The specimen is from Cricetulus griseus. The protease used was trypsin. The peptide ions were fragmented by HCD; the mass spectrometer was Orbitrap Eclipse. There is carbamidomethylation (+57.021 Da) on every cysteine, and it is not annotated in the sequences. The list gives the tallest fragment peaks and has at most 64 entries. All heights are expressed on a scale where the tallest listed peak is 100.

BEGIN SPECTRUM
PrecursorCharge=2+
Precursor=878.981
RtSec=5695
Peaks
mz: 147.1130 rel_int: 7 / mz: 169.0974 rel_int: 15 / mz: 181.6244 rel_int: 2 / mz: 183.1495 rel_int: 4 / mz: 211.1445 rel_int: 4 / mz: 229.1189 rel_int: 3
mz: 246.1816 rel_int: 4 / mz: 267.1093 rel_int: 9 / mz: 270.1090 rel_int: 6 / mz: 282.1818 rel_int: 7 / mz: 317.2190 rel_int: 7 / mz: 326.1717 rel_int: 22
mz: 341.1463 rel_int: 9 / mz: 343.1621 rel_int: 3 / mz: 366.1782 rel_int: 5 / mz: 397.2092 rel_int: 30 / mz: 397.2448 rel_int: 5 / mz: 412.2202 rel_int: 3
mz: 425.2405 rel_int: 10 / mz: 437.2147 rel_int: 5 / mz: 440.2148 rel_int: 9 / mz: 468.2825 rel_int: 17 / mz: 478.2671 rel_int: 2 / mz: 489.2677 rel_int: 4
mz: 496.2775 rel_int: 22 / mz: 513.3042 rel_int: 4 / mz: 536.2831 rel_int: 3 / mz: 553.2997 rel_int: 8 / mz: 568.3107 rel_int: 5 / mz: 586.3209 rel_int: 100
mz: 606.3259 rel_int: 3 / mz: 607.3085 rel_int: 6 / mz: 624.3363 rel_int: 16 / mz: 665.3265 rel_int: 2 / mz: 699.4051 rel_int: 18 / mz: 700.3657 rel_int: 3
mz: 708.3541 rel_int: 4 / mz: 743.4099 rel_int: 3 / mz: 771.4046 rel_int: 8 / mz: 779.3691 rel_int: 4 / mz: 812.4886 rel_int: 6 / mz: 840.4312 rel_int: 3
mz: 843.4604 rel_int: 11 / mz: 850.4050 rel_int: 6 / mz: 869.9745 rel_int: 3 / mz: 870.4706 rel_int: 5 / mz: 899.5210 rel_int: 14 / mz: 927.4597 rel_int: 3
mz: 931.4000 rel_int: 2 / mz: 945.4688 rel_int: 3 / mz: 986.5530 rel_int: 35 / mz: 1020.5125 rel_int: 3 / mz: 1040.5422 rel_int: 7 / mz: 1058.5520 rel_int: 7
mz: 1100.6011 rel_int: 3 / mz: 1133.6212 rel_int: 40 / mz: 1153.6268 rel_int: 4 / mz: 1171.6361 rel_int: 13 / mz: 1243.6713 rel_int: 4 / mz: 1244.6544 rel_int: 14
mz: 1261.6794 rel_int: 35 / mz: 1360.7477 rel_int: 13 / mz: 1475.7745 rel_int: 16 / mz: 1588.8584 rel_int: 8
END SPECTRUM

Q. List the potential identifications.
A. APLDVQFSSLLPGDAVK (prob. 99%)

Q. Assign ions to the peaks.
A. y6 = 586.3209, y11 = 1133.6212, y12 = 1261.6794, y10 = 986.5530, b4 = 397.2092, b5 = 496.2775, int(PLD) = 326.1717, y7 = 699.4051, a5 = 468.2825, b6 = 624.3363, y14 = 1475.7745, b2 = 169.0974, y12-NH3 = 1244.6544, y9 = 899.5210, y13 = 1360.7477, b11 = 1171.6361, y16++ = 843.4604, int(PLDV) = 425.2405, int(PGDAV) = 440.2148, int(PGDA) = 341.1463, int(PLDVQ) = 553.2997, b7 = 771.4046, y15 = 1588.8584, y3 = 317.2190, b10-H2O = 1040.5422, b3 = 282.1818, b10 = 1058.5520, y1 = 147.1130, int(PGD) = 270.1090, y8 = 812.4886, b6-NH3 = 607.3085, parent-NH3++ = 870.4706, y6-H2O = 568.3107, int(PL) = 211.1445, int(PL-CO) = 183.1495, y2 = 246.1816, y12-H2O = 1243.6713, y5 = 489.2677, b11-H2O = 1153.6268, b9-H2O = 927.4597, parent-H2O++ = 869.9745, a7 = 743.4099, b8-H2O = 840.4312, int(LD) = 229.1189, int(DVQ) = 343.1621, b9 = 945.4688, b6-H2O = 606.3259, int(PLDVQF) = 700.3657, b5-H2O = 478.2671

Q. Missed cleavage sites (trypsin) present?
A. Count: 0.